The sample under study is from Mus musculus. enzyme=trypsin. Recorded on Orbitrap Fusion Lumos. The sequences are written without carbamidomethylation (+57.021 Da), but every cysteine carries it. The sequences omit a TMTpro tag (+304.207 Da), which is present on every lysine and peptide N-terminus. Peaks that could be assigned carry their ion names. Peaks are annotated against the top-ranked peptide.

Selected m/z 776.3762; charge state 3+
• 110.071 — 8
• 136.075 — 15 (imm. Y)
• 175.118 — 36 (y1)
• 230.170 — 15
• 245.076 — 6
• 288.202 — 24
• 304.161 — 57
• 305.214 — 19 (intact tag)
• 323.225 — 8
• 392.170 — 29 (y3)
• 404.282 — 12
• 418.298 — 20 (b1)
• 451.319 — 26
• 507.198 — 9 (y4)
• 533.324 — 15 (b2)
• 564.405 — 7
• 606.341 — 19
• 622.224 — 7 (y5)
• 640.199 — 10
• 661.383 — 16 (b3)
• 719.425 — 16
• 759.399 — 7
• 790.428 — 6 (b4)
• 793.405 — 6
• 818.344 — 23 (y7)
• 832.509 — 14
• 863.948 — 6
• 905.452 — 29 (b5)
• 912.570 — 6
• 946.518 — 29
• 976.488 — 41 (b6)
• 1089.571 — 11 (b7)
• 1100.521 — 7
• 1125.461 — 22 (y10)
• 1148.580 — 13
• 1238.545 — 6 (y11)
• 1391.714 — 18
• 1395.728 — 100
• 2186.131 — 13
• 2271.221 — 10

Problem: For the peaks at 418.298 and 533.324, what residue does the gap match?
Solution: The difference is 115.026, which corresponds to aspartate (D), residue mass 115.027.

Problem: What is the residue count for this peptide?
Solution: Its length is 18 residues.

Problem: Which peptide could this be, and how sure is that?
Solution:
#1 LDQEDALLGSYPVDDGCR | very high, 99%

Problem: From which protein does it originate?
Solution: Tubulin-folding cofactor B (Tbcb, Q9D1E6), residues 67 to 84.

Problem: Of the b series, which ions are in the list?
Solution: b1, b2, b3, b4, b5, b6 and b7.

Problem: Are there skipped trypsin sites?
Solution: No, none.

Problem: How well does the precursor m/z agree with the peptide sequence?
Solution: Theoretical m/z 776.3763; mass error -0.2 ppm.